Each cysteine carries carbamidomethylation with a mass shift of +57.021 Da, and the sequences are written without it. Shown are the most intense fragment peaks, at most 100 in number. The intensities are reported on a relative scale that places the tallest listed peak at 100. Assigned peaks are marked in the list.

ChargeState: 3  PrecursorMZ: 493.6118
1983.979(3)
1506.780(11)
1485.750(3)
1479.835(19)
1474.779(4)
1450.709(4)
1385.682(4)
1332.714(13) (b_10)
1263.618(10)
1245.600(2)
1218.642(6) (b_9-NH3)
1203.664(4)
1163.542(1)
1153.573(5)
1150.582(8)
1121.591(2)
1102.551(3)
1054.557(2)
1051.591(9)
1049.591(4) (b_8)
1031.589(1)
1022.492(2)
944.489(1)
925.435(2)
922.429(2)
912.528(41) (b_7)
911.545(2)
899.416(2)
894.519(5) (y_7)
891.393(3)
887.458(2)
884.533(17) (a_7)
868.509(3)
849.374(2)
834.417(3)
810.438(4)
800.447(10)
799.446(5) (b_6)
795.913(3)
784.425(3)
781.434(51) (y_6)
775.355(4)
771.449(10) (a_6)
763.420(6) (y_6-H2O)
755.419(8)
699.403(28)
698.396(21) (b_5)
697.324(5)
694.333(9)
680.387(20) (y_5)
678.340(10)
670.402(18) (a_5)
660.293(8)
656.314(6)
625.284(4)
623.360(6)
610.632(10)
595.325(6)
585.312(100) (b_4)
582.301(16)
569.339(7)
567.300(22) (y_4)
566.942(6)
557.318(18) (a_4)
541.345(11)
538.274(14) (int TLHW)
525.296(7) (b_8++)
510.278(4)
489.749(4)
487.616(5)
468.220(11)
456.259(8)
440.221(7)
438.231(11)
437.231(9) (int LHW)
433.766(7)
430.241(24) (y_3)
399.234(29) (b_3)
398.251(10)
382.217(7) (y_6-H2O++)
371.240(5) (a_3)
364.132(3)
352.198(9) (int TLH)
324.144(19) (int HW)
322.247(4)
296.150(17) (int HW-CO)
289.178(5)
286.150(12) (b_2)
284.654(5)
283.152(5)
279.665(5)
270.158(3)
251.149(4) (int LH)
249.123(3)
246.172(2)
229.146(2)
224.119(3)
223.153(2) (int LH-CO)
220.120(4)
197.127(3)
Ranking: {"ERLWLTLHWPK": "95%"}
Formula: C72H107N19O15; Calculated mass: 1477.8194 Da; Mass error: -3.9 ppm; Explained intensity: 56%; Measured neutral mass: 1477.814 Da; Residues the ladder does not order: E1-R2, W9-P10

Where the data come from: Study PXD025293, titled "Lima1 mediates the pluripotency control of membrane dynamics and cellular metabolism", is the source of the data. Sample origin: Mus musculus. The sample: treatment: proximity-dependent biotinylation of Lima1 interactors; extract: anti-biotin antibody enrichment of biotinylated peptides. Cleavage enzyme: trypsin. Recorded on timsTOF Pro. These are deconvoluted peaks, so an ion of higher charge, the precursor included, can appear at its 1+ m/z.